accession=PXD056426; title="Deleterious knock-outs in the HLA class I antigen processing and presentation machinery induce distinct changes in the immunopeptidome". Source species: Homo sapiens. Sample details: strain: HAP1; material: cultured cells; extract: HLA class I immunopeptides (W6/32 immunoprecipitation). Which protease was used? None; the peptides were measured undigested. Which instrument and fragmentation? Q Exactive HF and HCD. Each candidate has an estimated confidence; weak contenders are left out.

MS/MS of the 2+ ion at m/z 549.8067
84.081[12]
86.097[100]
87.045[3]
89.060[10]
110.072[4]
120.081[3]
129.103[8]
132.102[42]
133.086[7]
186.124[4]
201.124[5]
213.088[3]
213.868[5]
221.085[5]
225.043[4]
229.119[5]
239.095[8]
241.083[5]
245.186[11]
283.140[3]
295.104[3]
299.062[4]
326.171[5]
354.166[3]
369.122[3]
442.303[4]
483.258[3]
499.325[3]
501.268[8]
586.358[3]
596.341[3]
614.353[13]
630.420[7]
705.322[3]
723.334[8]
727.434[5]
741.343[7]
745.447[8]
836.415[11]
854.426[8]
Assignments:
y1: 132.102
y2: 245.186
y6: 630.420
y7: 745.447
b2: 241.083
b3: 354.166
b7: 741.343
b8: 854.426
y7-H2O: 727.434
b7-H2O: 723.334
b8-H2O: 836.415
a2: 213.088
a3: 326.171
GK internal: 186.124
SL internal: 201.124
ID internal: 229.119
KSLL internal: 442.303
K-NH3 immonium: 84.081
L/I immonium: 86.097
Leading candidate: [Gln->pyro-Glu]-QEIDGKSLLL - high
Modifications: cyclisation to pyroglutamate on the N-terminus | Chemical formula: C49H83N11O17 | Bonds covered: 6 of 9 | Neutral mass: 1097.599 Da